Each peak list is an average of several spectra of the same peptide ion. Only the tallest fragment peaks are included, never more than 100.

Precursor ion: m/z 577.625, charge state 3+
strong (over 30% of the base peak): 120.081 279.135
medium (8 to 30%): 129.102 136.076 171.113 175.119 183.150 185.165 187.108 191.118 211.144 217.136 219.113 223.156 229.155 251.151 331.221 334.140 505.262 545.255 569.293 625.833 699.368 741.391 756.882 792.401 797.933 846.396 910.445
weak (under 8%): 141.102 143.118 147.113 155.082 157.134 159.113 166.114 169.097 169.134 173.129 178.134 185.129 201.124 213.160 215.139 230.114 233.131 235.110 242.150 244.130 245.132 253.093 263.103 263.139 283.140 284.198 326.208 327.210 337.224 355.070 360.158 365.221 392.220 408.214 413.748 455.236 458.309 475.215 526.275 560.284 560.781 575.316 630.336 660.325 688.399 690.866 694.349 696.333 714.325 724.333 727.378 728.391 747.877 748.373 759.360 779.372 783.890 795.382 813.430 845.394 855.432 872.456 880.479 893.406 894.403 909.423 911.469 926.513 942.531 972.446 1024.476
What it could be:
* FADFLQHESLPDRR	very strong
Modifications: none; Chemical formula: C77H115N23O23; Theoretical neutral mass: 1729.8536 Da; Explained intensity: 37%; Bond coverage: 9 of 13; Order not shown by the fragments: E8-D12
Annotation:
  120.08 immonium F
  756.88 y12++
  191.12 a2
  175.12 y1
  699.37 y11++
  792.40 y13++
  331.22 y2
  334.14 b3
  625.83 y10++
  219.11 b2
  505.26 y8++
  569.29 y9++
  560.78 y9-NH3++
  748.37 y12-NH3++
  560.28 y9-H2O++
  166.11 y2++
  783.89 y13-NH3++
  526.28 y4-NH3
  747.88 y12-H2O++
  872.46 y7
  855.43 y7-NH3

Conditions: Sample species: Escherichia coli. Tandem mass spectra were obtained by HCD.